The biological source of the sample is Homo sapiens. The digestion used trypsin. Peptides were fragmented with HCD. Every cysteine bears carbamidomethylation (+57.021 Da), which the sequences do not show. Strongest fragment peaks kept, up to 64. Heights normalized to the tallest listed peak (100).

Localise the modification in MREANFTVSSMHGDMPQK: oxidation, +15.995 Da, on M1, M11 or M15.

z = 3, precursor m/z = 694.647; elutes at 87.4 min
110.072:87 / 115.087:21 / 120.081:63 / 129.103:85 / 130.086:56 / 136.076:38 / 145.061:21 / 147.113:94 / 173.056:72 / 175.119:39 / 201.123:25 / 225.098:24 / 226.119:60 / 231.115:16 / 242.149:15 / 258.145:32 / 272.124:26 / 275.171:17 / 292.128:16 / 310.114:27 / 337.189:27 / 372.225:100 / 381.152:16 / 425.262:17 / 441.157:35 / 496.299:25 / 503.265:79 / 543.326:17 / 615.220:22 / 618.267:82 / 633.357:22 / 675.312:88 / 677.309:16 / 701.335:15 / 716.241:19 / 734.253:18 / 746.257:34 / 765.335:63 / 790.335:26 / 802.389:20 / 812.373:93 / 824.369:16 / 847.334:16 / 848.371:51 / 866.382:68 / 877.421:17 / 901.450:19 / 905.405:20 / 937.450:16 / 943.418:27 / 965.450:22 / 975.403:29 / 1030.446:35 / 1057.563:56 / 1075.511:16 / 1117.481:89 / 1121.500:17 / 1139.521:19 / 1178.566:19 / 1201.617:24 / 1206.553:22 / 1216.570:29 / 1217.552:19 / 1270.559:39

M1 fits b5 at 618.267, b7 at 866.382 and y10 at 1117.481; the alternative, M11, fails to. Compatible with y6 at 675.312, y7 at 812.373 and y10 at 1117.481: M1. Not compatible: M15. Modified at M1: M[Oxidation]REANFTVSSMHGDMPQK.

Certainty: 0.99
Matched peaks: imm. H 110.072; imm. F 120.081; y1-H2O 129.103; y1-NH3 130.086; GD-CO internal 145.061; y1 147.113; GD internal 173.056; TV internal 201.123; PQ internal 226.119; y2-NH3 258.145; y2 275.171; HGD internal 310.114; y3 372.225; MHGD internal 441.157; y4 503.265; b5 618.267; y6 675.312; b6-CH4SO 701.335; b6 765.335; b14^2+ 790.335; b7-CH4SO 802.389; y7 812.373; b7-H2O 848.371; b7 866.382; b8-CH4SO 901.450; y8 943.418; b8 965.450; y9 1030.446; b10-CH4SO 1075.511; y10 1117.481; b10-H2O 1121.500; b10 1139.521; b11-CH4SO 1206.553; b11 1270.559